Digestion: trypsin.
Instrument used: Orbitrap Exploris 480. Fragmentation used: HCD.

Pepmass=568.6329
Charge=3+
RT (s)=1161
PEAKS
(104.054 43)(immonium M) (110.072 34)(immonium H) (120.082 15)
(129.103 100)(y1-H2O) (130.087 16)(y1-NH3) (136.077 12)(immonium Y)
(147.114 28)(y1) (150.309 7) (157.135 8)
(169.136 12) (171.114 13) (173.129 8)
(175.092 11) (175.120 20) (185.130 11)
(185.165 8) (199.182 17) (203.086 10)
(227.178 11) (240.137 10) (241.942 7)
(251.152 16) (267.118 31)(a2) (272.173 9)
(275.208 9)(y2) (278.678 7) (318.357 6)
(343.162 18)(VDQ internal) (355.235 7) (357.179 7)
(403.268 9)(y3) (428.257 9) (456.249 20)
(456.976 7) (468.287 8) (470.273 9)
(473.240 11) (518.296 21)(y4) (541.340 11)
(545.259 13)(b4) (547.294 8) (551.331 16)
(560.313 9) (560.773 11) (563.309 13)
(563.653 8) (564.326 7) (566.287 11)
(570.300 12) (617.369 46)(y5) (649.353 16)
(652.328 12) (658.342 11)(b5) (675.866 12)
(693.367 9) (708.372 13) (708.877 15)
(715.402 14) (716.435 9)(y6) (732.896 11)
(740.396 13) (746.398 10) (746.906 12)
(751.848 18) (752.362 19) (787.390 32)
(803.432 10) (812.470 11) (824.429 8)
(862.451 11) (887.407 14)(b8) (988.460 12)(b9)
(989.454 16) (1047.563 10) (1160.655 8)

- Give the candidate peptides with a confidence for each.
  MYLHLGGDTVVDQKK
Conf.: secure

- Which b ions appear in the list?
  b4, b5, b8 and b9.

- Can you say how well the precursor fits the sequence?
  The error is +3.3 ppm relative to the theoretical m/z of 568.6310.

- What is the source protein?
  DUF370 domain-containing protein (DEACI_0454, A0A8S0Y1Q9), residues 1 to 15.

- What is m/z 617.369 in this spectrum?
  Ion y5 is the peak at m/z 617.369: the last 5 residues (VDQKK), charge 1+.